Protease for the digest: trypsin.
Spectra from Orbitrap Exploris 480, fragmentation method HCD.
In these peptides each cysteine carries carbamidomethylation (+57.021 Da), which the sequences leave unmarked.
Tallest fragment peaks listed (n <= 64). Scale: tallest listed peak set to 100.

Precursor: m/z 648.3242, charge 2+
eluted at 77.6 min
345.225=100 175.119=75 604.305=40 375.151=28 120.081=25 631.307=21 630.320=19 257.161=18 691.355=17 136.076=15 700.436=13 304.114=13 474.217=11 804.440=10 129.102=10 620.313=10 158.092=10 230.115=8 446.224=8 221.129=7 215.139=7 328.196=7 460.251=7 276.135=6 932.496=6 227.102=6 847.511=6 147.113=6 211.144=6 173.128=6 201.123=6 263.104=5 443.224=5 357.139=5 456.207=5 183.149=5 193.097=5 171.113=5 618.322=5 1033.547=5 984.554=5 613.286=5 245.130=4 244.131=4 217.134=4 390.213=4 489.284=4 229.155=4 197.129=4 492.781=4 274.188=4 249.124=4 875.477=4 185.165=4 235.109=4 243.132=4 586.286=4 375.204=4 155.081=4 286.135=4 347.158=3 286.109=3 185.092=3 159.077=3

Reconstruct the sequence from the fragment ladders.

The precursor is at m/z 648.3242, its charge is 2+, and its neutral mass is 1294.634 Da.

Here is the y series, read from the C-terminus and starting from water plus a proton (19.018):
y1 175.119: +156.101 = R
y ion 390.213: +215.094 = a mass that would fit N + T, or Q + S
y ion 489.284: +99.071 = V
y ion 620.313: +131.029 = M
y ion 691.355: +71.042 = A
y ion 804.440: +113.085 = L/I
y ion 875.477: +71.037 = A
y ion 932.496: +57.019 = G
y ion 1033.547: +101.051 = T
Taking the last y ion from MH+ leaves 262.09 = a mass that would fit D + F, or M + M

These singly charged ions give only part of the sequence: [gap 262.09]TGALAMV[gap 215.094]R. I and L are not distinguished.

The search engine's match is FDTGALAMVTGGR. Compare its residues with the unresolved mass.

262.09 Da is FD, whose residues add up to 262.095.
215.094 Da is TGG, whose residues add up to 215.091.
The whole peptide comes to 1294.634 Da, against 1294.634 measured.

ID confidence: 99%
Ions assigned: {"immonium F": 120.081, "y(1)-NH3": 158.092, "y(1)": 175.119, "internal TGA": 230.115, "a(2)": 235.109, "b(2)": 263.104, "y(4)": 390.213, "y(5)": 489.284, "y(6)": 620.313, "y(7)": 691.355, "y(8)": 804.440, "y(9)": 875.477, "y(10)": 932.496, "y(11)": 1033.547}